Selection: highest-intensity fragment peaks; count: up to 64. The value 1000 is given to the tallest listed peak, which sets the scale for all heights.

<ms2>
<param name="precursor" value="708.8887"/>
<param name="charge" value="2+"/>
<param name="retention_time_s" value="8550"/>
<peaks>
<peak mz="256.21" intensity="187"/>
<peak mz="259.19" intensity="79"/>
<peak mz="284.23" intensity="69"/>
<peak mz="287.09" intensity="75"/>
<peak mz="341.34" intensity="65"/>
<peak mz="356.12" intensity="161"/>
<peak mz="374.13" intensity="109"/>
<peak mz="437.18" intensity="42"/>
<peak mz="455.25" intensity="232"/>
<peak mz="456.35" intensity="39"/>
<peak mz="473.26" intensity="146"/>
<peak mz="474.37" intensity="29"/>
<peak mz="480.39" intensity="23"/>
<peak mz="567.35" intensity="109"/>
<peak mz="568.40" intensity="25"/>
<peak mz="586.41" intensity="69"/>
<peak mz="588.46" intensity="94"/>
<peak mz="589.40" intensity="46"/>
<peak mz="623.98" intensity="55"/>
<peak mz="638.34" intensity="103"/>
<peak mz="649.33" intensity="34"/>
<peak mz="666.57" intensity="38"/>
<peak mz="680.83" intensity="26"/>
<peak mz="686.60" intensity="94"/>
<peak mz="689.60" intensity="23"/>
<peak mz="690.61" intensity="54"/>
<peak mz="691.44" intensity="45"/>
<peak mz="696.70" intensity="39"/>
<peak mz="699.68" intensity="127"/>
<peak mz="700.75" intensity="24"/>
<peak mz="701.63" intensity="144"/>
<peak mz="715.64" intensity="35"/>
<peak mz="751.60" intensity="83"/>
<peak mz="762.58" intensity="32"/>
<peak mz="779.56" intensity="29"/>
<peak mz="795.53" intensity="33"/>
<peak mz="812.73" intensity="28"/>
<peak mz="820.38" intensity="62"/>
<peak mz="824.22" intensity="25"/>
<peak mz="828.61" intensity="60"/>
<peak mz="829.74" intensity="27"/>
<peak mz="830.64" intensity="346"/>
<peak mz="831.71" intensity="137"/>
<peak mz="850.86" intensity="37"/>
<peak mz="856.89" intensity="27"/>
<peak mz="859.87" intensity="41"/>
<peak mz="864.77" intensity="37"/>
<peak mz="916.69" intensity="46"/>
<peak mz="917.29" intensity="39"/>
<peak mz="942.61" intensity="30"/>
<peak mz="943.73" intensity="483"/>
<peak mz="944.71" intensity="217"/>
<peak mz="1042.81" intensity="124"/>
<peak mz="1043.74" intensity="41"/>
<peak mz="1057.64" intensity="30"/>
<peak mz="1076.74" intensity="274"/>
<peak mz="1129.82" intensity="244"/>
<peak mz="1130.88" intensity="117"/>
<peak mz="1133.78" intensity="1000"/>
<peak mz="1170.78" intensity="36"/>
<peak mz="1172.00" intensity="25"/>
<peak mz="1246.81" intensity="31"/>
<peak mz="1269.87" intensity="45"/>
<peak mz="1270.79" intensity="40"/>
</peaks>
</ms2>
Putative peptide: [Carbamidomethyl]-LIGPDLLASFEGK (prob. 85%)
Formula: C65H105N15O20; Monoisotopic mass: 1415.7660 Da; Share of listed intensity explained: 34%; Bonds covered: 8 of 12; Source protein: Phosphoribosylglycinamide formyltransferase (purN, P65897); Residues: 93-105; Taxon: Staphylococcus aureus
Peak annotations: a2 256.21 | b2 284.23 | b3 341.34 | y4 480.39 | y5 567.35 | y5 isotope 568.40 | y12++ 623.98 | y6 638.34 | b6 666.57 | y7 751.60 | b7 779.56 | y8 864.77 | y10 1076.74 | y11 1133.78 | y12 1246.81

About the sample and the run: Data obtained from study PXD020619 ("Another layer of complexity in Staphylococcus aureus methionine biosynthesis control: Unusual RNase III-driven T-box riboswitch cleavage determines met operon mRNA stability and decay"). Taxonomy: Staphylococcus aureus subsp. aureus str. Newman. Digest: trypsin. Peptides were fragmented with CID. Fragment masses are of low resolution, good to about 0.5 m/z.